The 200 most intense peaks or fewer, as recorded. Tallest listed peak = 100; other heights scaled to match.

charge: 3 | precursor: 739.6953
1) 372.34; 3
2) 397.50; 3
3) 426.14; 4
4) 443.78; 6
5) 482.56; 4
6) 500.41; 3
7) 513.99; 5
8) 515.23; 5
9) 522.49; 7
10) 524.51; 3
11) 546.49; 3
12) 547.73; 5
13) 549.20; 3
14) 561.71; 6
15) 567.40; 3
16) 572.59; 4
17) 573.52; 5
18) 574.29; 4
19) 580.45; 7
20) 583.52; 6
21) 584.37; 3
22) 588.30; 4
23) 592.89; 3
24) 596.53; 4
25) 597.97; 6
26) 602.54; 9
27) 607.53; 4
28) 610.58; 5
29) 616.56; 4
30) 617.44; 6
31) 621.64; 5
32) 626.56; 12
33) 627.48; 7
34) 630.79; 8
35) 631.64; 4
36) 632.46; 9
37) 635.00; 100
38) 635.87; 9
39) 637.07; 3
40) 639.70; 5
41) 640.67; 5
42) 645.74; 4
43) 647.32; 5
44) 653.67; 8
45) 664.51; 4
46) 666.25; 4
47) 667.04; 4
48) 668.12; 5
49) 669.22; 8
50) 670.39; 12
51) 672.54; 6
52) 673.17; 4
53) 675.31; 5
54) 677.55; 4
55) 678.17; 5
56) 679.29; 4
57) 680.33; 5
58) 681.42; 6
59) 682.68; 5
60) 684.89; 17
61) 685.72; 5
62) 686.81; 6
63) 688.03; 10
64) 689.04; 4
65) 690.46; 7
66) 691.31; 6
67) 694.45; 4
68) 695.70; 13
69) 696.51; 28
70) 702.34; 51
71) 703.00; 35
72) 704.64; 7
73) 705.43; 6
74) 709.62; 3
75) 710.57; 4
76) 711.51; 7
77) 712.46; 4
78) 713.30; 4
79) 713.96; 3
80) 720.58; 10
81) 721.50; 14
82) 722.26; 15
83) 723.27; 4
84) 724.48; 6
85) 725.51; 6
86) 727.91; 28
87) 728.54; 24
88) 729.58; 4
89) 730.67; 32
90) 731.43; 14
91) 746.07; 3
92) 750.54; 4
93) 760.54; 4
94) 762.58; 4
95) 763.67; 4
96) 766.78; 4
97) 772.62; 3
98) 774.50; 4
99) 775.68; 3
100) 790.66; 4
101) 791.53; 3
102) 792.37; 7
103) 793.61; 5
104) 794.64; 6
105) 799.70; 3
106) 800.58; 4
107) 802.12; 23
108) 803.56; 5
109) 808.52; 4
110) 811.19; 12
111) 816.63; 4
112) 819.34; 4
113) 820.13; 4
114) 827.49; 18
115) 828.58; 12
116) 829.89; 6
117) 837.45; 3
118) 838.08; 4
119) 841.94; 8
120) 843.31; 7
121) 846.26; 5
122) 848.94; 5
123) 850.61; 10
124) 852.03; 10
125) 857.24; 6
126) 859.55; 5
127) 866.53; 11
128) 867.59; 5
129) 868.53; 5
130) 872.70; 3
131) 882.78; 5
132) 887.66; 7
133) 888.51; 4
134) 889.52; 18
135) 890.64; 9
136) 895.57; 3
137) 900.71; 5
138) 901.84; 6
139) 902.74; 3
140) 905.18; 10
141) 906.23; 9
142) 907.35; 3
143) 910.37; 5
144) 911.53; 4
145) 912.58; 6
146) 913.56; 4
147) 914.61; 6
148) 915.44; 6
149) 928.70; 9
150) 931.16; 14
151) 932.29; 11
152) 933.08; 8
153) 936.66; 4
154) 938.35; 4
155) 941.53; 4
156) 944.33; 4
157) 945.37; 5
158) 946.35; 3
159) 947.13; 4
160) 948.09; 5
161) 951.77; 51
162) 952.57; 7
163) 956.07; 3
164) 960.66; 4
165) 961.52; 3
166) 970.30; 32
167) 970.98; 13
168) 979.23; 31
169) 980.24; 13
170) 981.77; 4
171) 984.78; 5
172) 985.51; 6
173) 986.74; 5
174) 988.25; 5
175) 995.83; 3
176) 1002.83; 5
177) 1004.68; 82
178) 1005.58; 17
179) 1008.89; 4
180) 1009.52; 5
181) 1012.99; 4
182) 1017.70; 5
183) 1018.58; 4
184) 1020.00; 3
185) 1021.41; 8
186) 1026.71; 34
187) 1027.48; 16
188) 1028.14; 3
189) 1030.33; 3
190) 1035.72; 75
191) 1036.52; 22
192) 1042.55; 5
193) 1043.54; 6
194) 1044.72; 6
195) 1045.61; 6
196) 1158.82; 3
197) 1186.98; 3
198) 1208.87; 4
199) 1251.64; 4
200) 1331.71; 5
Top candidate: ASPSTASSAGNIMNTPVLQELE, probability 90%
PTMs: none; Explained intensity: 16%; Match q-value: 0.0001; Stretches of unproven order: A1-A6, S7-M13, V17-L18, Q19-E20
What each peak is:
515.23,b(6)
695.70,b(15)++
730.67,y(6)
827.49,y(7)
828.58,y(7) iso1
850.61,b(18)++
928.70,y(8)
970.30,b(20)-H2O++
979.23,b(20)++
1026.71,b(21)-H2O++
1035.72,b(21)++
1042.55,y(9)

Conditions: The biological source of the sample is Magallana gigas. Recorded for this sample: material: gill mitochondria; extract: phosphoprotein-enriched mitochondrial proteins. enzyme=trypsin. Fragment masses are of low resolution, good to about 0.5 m/z.